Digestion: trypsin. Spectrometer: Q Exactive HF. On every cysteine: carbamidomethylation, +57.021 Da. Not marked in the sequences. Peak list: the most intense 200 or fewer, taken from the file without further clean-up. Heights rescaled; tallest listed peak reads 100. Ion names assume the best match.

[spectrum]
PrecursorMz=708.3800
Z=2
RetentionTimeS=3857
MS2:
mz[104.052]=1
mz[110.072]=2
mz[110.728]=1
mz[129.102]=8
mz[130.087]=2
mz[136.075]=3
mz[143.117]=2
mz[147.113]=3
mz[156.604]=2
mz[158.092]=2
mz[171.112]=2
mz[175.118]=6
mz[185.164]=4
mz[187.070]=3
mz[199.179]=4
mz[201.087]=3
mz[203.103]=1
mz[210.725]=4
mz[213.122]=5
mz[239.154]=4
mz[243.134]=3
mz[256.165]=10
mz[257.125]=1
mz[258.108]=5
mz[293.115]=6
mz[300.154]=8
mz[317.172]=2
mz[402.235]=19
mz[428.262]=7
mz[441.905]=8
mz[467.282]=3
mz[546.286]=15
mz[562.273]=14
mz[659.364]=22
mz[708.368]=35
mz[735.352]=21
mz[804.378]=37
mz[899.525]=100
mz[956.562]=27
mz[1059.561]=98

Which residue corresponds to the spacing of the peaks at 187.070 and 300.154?
The gap is 113.084, which matches leucine or isoleucine (L/I), residue mass 113.084.

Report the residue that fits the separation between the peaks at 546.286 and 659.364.
The gap comes to 113.078. The residue that fits is leucine or isoleucine (L/I), residue mass 113.084.

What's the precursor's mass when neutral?
1414.745 Da, which is the difference m/z − 1.00728 multiplied by 2.

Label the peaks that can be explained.
y1 = 147.113 | y4 = 402.235 | y6 = 546.286 | y7 = 659.364 | y10 = 956.562 | b2 = 187.070 | b3 = 300.154 | y1-H2O = 129.102 | y1-NH3 = 130.087

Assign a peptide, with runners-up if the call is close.
DALCALILGSPASK, probability 0.99

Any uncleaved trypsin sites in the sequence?
It has none.